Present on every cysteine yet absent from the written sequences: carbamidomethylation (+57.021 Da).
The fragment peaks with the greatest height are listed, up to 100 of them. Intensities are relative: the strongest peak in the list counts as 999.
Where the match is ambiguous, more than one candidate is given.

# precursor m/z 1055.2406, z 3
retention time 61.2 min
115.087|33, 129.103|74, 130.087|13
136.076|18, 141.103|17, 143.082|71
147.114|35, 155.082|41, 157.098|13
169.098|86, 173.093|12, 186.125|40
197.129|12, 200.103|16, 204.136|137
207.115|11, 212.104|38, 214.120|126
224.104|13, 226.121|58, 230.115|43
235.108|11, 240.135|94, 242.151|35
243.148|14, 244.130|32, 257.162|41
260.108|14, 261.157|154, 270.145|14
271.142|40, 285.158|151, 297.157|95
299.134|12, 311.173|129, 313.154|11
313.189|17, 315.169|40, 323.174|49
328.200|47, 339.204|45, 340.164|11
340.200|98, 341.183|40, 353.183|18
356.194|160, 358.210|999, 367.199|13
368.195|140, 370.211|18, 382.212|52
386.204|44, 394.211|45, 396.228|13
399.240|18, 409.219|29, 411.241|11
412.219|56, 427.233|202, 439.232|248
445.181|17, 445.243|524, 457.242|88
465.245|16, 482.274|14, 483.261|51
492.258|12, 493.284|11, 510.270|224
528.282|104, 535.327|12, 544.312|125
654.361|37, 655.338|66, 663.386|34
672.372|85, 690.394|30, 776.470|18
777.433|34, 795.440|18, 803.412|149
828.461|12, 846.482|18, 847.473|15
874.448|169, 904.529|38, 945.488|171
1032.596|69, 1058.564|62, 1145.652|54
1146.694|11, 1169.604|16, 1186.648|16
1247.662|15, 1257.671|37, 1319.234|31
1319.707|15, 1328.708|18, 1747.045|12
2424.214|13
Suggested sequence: AAAAAATPGLGPLQLQQLYAAQLAAMQVSPGGK
ID confidence: very high, 99%
PTMs: none; Molecular formula: C140H231N39O42S; Mass error: +4.4 ppm; Bond coverage: 20 of 32; Protein: Transcription factor SOX-5 (SOX5, P35711); Residues: 324-356; Organism: Homo sapiens; Observed mass: 3162.700 Da; Order not shown by the fragments: P8-L10, G11-Y19, A21-Q22
Peak annotations:
358.210  y4
445.243  y5
510.270  b7-H2O
427.233  b6
945.488  y10
874.448  y9
356.194  b5
261.157  y3
285.158  b4
803.412  y8
204.136  y2
214.120  b3
544.312  y6
528.282  b7
340.200  y4-H2O
297.157  QVS-H2O internal
672.372  y7
129.103  y1-H2O
143.082  b2
655.338  y7-NH3
1058.564  y11
412.219  QVSP internal
328.200  a5
339.204  PLQ internal
257.162  a4
155.082  PG internal
341.183  y4-NH3
186.125  a3
271.142  AAQ internal
315.169  QVS internal
212.104  PGG internal
1257.671  y13
654.361  y7-H2O
242.151  LQ internal
147.114  y1
777.433  b10-H2O
115.087  a2
244.130  y3-NH3
409.219  b6-H2O
370.211  QLQ internal
795.440  b10
136.076  immonium Y
1328.708  y14
399.240  a6
313.189  AQL internal
200.103  AQ internal
1169.604  y12-NH3
270.145  ATP internal
243.148  y3-H2O
260.108  MQ internal
130.087  y1-NH3
396.228  GPLQ internal
535.327  PGLGPL internal
299.134  SPGG internal
173.093  AT internal
207.115  YA-CO internal
235.108  YA internal

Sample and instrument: Taxon: Homo sapiens. Tandem mass spectra were obtained by HCD.